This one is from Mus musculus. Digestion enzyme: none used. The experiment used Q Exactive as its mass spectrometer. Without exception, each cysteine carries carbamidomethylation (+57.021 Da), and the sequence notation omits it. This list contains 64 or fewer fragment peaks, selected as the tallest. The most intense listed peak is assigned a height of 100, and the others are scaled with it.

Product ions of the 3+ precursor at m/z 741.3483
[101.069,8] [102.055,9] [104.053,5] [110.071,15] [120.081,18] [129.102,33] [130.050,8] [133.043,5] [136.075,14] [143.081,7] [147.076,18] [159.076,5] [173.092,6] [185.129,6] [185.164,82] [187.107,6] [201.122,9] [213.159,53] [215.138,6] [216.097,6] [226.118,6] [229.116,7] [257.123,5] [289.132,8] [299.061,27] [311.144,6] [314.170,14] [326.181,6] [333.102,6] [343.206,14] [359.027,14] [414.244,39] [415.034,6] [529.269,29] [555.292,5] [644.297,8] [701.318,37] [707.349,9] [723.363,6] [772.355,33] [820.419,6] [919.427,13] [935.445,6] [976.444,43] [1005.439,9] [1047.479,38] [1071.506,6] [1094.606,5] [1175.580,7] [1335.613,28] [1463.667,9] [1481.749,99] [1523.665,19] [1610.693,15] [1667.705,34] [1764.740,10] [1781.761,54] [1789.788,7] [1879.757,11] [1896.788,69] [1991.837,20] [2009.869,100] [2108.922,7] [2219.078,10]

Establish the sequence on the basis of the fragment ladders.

The precursor's neutral mass is 2221.023 Da, given m/z 741.3483 and charge 3+.

y series, C-terminal residue first, counted from water plus a proton (19.018):
y 343.206: +324.188 = a gap that this step does not resolve
y 414.244: +71.038 = A
y 529.269: +115.025 = D
y 644.297: +115.028 = D
y 701.318: +57.021 = G
y 772.355: +71.037 = A
y 919.427: +147.072 = F
y 976.444: +57.017 = G
y 1175.580: +199.136 = possibly A + K
y 1335.613: +160.033 = C(+57.02)
y 1523.665: +188.052 = possibly G + M
y 1610.693: +87.028 = S
y 1667.705: +57.012 = G
y 1781.761: +114.056 = N
y 1896.788: +115.027 = D
y 2009.869: +113.081 = L/I
y 2108.922: +99.053 = V
From the last y ion to the intact peptide (MH+): 113.11 = L/I

These steps get as far as LVLDNGS<188.052>C<199.136>GFAGDDA<324.188>, leaving the gaps open. Each L may be isoleucine.

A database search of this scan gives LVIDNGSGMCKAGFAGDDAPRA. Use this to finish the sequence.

GM weighs 188.062, for the gap of 188.052.
KA weighs 199.132, for the gap of 199.136.
PRA weighs 324.191, for the gap of 324.188.
Peptide mass: 2221.026 Da (calculated).

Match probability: 0.99
Ion assignments:
y20	2009.869
a2	185.164
y19	1896.788
y18	1781.761
b2	213.159
y10	976.444
y4	414.244
y7	701.318
y17	1667.705
y8	772.355
y5	529.269
y13	1335.613
y15	1523.665
Imm-F	120.081
y16	1610.693
y3	343.206
y9	919.427
y19-NH3	1879.757
y18-NH3	1764.740
int. ID-CO	201.122
y20^2	1005.439
y6	644.297
int. CK	289.132
int. ID	229.116
y21	2108.922
y12	1175.580
y3-NH3	326.181
Imm-C(cam)	133.043
Imm-M	104.053